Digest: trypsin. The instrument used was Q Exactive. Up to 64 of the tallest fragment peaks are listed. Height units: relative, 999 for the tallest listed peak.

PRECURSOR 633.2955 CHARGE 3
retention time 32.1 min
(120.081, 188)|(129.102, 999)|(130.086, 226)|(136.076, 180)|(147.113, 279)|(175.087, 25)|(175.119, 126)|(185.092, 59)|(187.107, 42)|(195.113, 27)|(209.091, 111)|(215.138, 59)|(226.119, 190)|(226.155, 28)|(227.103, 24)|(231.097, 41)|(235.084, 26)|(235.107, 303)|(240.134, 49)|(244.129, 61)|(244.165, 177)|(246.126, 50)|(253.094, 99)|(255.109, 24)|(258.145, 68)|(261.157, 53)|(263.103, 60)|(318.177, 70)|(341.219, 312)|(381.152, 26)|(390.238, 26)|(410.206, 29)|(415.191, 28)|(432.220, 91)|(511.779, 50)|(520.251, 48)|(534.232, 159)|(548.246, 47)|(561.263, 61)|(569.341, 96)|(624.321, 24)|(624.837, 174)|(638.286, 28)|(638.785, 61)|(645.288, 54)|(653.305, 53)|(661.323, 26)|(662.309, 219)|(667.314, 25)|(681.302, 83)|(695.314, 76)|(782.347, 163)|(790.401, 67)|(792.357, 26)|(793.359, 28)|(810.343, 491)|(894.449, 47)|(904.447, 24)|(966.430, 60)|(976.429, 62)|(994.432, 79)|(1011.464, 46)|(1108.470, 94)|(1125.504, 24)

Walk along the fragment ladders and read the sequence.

A neutral mass of 1896.865 Da follows from the precursor at m/z 633.2955 with charge 3+.

Reading from the C-terminal end, the y series starts at water plus a proton (19.018):
y1 147.113: +128.095 = K
y2 261.157: +114.044 = N
y3 318.177: +57.020 = G
y4 432.220: +114.043 = N
y5 561.263: +129.043 = E
y6 662.309: +101.046 = T
y7 790.401: +128.092 = K
y8 904.447: +114.046 = N
From the final y ion to the full peptide (MH+): 993.42 = a gap (residues unknown)

The b ions, taken from the N-terminus, build up from a proton (1.007):
b2 263.103: +262.096 = a gap that may be D + F, or M + M (this step gives no order)
b4 534.232: +271.129 = a gap that may be D + R (this step gives no order)
b5 681.302: +147.070 = F
b6 810.343: +129.041 = E
b8 994.432: +184.089 = a gap that may be P + S (this step gives no order)
b9 1108.470: +114.038 = N

From these steps alone: {262.096}{271.129}FE{184.089}NKTENGNK.

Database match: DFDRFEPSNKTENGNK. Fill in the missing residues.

262.096 = DF (calculated 262.095)
271.129 = DR (calculated 271.128)
184.089 = PS (calculated 184.085)
Its calculated mass is 1896.860 Da, and the precursor gives 1896.865.

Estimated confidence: 99%
Marked peaks:
ion	m/z
y1+	147.113
y2+	261.157
y3+	318.177
y4+	432.220
y5+	561.263
y6+	662.309
y7+	790.401
y8+	904.447
b2+	263.103
b4+	534.232
b5+	681.302
b6+	810.343
b8+	994.432
b9+	1108.470
y1-H2O+	129.102
y1-NH3+	130.086
y2-NH3+	244.129
y4-NH3+	415.191
y6-NH3+	645.288
b13-NH3++	782.347
a2+	235.107
a5+	653.305
a8+	966.430
internal PS	185.092
internal EP-H2O	209.091
internal EP	227.103
internal TE	231.097
internal DRFE	548.246
Imm-F	120.081